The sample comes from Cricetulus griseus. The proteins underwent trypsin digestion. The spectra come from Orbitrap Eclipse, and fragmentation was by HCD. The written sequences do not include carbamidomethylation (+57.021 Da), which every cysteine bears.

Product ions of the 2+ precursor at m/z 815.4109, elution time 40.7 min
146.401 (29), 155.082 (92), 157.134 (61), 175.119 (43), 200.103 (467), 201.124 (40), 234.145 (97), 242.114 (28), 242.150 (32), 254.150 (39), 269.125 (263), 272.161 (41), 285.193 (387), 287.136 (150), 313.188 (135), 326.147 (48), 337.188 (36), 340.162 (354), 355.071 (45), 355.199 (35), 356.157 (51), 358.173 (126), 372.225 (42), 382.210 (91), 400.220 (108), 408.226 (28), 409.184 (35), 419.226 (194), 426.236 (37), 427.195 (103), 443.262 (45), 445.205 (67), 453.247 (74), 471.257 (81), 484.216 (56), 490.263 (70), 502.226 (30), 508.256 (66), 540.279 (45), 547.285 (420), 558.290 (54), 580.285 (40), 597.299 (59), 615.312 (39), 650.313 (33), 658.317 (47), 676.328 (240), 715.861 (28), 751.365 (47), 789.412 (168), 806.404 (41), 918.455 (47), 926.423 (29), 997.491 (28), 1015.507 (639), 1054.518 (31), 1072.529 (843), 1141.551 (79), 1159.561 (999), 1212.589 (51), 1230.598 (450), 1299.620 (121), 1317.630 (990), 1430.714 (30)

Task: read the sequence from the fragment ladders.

Precursor: m/z 815.4109; charge: 2+; neutral mass: 1628.807 Da.

Reading the y ions from the C-terminus, with water plus a proton (19.018) as the start:
y2 234.145: +215.127 = possibly K + S (order not shown)
y4 419.226: +185.081 = possibly A + N, or G + Q (order not shown)
y5 490.263: +71.037 = A
y6 547.285: +57.022 = G
y7 676.328: +129.043 = E
y8 789.412: +113.084 = L/I
y9 918.455: +129.043 = E
y10 1015.507: +97.052 = P
y11 1072.529: +57.022 = G
y12 1159.561: +87.032 = S
y13 1230.598: +71.037 = A
y14 1317.630: +87.032 = S
y15 1430.714: +113.084 = L/I
From the final y ion to the full peptide (MH+): 199.10 = possibly A + Q (order not shown)

b ladder, starting at 1.007 for a proton, read from the N-terminus:
b ion 200.103: +199.096 = possibly A + Q (order not shown)
b ion 313.188: +113.085 = L/I
b ion 400.220: +87.032 = S
b ion 471.257: +71.037 = A
b ion 558.290: +87.033 = S
b ion 615.312: +57.022 = G

Result: [199.096]LSASGPELEGA[185.081][215.127], incomplete where a mass is shown. L = Leu or Ile.

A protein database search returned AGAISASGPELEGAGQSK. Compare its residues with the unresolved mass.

AGA weighs 199.096, for the gap of 199.096.
GQ weighs 185.080, for the gap of 185.081.
SK weighs 215.127, for the gap of 215.127.
Peptide mass: 1628.801 Da (calculated).

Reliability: near certain
Interpreted peaks:
ion	m/z
int GP	155.082
b3	200.103
int IS	201.124
y2	234.145
int SGP	242.114
int GAI	242.150
int AIS-H2O	254.150
int AIS	272.161
a4	285.193
b4	313.188
a5	372.225
b5-H2O	382.210
b5	400.220
y4	419.226
a6	443.262
b6-H2O	453.247
b6	471.257
y5	490.263
y10++	508.256
b7-H2O	540.279
y6	547.285
b7	558.290
y12++	580.285
b8-H2O	597.299
b8	615.312
y14-H2O++	650.313
y7-H2O	658.317
y7	676.328
y15++	715.861
y8	789.412
precursor-H2O++	806.404
y9	918.455
y10-H2O	997.491
y10	1015.507
y11-H2O	1054.518
y11	1072.529
y12-H2O	1141.551
y12	1159.561
y13-H2O	1212.589
y13	1230.598
y14-H2O	1299.620
y14	1317.630
y15	1430.714